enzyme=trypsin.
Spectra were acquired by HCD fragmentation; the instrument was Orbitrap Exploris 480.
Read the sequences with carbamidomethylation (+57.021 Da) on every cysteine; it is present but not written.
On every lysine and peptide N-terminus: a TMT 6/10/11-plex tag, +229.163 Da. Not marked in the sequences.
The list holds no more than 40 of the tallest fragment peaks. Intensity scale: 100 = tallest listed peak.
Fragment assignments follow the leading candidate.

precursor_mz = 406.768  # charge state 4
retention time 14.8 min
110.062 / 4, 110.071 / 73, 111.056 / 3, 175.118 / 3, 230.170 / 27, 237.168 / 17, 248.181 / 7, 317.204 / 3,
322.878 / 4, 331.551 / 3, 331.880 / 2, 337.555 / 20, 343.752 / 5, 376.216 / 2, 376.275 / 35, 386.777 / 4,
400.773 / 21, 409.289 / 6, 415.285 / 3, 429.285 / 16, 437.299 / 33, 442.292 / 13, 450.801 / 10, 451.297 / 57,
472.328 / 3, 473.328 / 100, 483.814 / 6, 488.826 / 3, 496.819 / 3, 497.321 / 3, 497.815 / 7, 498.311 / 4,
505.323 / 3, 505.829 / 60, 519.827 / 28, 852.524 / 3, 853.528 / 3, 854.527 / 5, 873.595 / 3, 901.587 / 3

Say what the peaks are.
{"376.275": "y1 +K", "473.328": "y2 +P", "237.168": "y2²⁺", "343.752": "b2²⁺ +VK", "400.773": "b3²⁺ +N", "901.587": "b4 +T", "451.297": "b4²⁺", "519.827": "b5²⁺ +H", "442.292": "b4-H2O²⁺", "873.595": "a4", "110.071": "imm(H)", "230.170": "tag ion"}

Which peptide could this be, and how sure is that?
VKNTHIPK, 99%

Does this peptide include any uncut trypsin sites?
The peptide has 1, after K2.

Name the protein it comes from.
Inactive serine protease 35 (PRSS35, Q8N3Z0), residues 254 to 261.

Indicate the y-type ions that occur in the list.
y1 and y2.